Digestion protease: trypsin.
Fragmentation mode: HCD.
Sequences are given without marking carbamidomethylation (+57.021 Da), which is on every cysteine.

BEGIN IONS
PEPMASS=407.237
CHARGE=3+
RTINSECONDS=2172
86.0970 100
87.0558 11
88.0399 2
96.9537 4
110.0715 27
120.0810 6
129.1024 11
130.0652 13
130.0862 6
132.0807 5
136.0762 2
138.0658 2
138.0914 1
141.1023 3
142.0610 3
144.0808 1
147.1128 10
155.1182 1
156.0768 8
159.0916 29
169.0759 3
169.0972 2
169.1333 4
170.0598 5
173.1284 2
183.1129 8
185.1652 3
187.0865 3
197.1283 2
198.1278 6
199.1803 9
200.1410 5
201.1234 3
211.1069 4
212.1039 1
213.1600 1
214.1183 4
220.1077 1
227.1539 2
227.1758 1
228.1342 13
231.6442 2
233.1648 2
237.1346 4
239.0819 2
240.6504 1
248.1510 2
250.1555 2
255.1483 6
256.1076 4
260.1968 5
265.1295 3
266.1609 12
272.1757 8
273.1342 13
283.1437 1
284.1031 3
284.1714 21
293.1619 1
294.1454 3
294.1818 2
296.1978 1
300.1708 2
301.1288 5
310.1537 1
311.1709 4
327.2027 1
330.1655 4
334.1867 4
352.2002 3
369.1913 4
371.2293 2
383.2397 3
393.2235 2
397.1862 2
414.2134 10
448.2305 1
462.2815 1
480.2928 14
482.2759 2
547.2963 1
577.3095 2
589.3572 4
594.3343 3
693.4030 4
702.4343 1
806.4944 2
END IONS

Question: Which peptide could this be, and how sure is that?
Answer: {"INWLVNPVHK": "almost certain"}

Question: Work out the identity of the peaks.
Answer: {"86.0970": "imm. L/I", "87.0558": "imm. N", "110.0715": "imm. H", "129.1024": "y(1)-18", "130.0862": "y(1)-17", "147.1128": "y(1)", "159.0916": "imm. W", "169.1333": "PV-28 internal", "185.1652": "LV-28 internal", "197.1283": "PV internal", "200.1410": "a(2)", "211.1069": "b(2)-17", "212.1039": "NP internal", "213.1600": "LV internal", "214.1183": "VN internal", "228.1342": "b(2)", "237.1346": "VH internal", "240.6504": "y(4)(2+)", "266.1609": "y(2)-18", "272.1757": "WL-28 internal", "273.1342": "NW-28 internal", "284.1714": "y(2)", "300.1708": "WL internal", "301.1288": "NW internal", "311.1709": "VNP internal", "327.2027": "LVN internal", "334.1867": "PVH internal", "383.2397": "y(3)", "397.1862": "b(3)-17", "414.2134": "b(3)", "448.2305": "NPVH internal", "462.2815": "y(4)-18", "480.2928": "y(4)", "577.3095": "y(5)-17", "594.3343": "y(5)", "693.4030": "y(6)", "806.4944": "y(7)"}

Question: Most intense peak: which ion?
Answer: m/z 86.0970 is due to imm. L/I, that is, the immonium ion of leucine or isoleucine.

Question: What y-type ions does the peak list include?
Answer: y1, y2, y3, y4, y5, y6 and y7.

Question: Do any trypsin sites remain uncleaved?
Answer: It has none.

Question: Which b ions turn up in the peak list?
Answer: b2 and b3.